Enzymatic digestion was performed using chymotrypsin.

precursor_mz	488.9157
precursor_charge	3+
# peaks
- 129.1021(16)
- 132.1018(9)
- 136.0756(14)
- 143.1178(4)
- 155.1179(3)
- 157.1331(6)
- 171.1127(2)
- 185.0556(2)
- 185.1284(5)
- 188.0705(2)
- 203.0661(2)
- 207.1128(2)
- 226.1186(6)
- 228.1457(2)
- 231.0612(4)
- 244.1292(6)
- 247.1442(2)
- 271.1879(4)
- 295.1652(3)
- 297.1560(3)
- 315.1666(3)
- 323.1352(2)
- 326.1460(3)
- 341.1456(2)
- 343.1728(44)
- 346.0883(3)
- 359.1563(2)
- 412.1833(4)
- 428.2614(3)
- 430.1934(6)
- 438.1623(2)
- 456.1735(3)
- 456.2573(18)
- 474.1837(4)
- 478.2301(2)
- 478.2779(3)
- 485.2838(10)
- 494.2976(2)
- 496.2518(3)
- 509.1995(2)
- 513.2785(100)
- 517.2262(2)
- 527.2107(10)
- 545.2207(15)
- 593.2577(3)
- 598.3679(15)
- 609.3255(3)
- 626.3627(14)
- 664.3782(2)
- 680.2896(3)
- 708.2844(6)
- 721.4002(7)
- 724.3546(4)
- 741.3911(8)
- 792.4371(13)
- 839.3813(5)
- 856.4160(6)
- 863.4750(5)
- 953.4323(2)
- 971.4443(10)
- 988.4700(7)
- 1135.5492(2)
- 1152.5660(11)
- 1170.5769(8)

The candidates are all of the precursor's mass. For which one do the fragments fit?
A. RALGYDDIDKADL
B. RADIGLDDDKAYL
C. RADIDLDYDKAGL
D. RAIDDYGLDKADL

Candidate B.

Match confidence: 99%
What each peak is: y1 = 132.1018; y2 = 295.1652; y4 = 494.2976; y5 = 609.3255; y6 = 724.3546; y7 = 839.3813; b2 = 228.1457; b3 = 343.1728; b4 = 456.2573; b5 = 513.2785; b6 = 626.3627; b7 = 741.3911; b8 = 856.4160; b9 = 971.4443; b11 = 1170.5769; b3-NH3 = 326.1460; b5-NH3 = 496.2518; b9-H2O = 953.4323; b11-H2O = 1152.5660; a4 = 428.2614; a5 = 485.2838; a6 = 598.3679; IG-CO internal = 143.1178; IG internal = 171.1127; DD-CO internal = 203.0661; DD internal = 231.0612; DK internal = 244.1292; DKA internal = 315.1666; DDD internal = 346.0883; DDK internal = 359.1563; DDKA internal = 430.1934; DDDK internal = 474.1837; DKAY internal = 478.2301; imm Y = 136.0756